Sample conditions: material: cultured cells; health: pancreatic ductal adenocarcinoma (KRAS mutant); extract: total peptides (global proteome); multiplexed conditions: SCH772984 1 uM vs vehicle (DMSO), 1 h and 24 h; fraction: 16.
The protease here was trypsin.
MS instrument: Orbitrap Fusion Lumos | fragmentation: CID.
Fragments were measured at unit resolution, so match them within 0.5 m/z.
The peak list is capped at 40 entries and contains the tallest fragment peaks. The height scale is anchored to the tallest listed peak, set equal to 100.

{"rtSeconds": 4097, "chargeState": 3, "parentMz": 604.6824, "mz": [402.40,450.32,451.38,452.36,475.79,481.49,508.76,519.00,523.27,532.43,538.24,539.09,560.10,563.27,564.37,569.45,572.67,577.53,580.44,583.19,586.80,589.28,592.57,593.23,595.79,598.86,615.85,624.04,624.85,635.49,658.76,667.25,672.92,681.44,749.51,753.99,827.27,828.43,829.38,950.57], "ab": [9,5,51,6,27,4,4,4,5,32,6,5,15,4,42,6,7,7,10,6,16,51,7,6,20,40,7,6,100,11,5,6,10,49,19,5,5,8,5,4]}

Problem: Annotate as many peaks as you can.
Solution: y1 451.38, y2 564.37, y4 749.51, b4²⁺ 402.40, b5 950.57, b5²⁺ 475.79, b6²⁺ 532.43, b7²⁺ 589.28, b8²⁺ 624.85, b9²⁺ 681.44, b7-H2O²⁺ 580.44, y3 or y8²⁺ 635.49, precursor-H2O³⁺ 598.86, y1 iso1 452.36

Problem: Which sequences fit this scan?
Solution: [TMTpro]-THEMFINAIK[TMTpro]
Chance of being right: 0.99

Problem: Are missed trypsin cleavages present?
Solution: There are none.